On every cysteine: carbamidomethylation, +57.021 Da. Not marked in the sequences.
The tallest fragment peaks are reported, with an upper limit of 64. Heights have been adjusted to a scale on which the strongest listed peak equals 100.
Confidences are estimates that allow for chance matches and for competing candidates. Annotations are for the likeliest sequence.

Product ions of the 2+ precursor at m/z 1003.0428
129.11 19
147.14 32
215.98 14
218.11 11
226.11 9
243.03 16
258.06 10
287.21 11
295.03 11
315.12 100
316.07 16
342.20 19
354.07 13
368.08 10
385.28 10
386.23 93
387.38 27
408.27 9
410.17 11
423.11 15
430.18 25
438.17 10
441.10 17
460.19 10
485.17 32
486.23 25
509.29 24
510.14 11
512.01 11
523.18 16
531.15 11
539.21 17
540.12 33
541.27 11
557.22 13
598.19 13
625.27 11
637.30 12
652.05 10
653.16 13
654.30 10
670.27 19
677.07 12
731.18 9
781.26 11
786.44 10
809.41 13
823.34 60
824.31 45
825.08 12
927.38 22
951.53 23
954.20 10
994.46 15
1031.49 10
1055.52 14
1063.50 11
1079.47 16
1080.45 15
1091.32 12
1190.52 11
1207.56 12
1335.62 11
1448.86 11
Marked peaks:
mz,ion
147.14,y1 +K
218.11,y2 +A
315.12,y3 +P
386.23,y4 +A
485.17,y5 +V
598.19,y6 +I
823.34,y8 +PQ
951.53,y9 +Q
1079.47,y10 +Q
1207.56,y11 +Q
1335.62,y12 +Q
1448.86,y13 +I
243.03,b3 +GNA
557.22,b6 +SQV
670.27,b7 +I
129.11,y1-H2O
368.08,y4-H2O
1190.52,y11-NH3
226.11,b3-NH3
441.10,b5-NH3
539.21,b6-H2O
653.16,b7-NH3
781.26,b8-NH3
430.18,a5
540.12,b6-NH3 or y10 2+
387.38,y4 isotope
Best candidate: GNASQVIQQQQPQIVAPAK
Estimated confidence: 99%
Other candidates: none found
Molecular formula: C86H145N27O28
Calculated monoisotopic mass: 2004.0752 Da
Precursor error: -2.1 ppm
Backbone bonds with an ion: 13 of 18
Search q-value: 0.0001
Measured neutral mass: 2004.071 Da
Residues the ladder does not order: G1-A3, S4-V6, P12-Q13

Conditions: Organisms in this study: Drosophila melanogaster and Homo sapiens. Conditions of this sample: strain: S2. Peptides were generated by digestion with trypsin. The data come from Orbitrap Fusion. Fragment masses are of low resolution, good to about 0.5 m/z.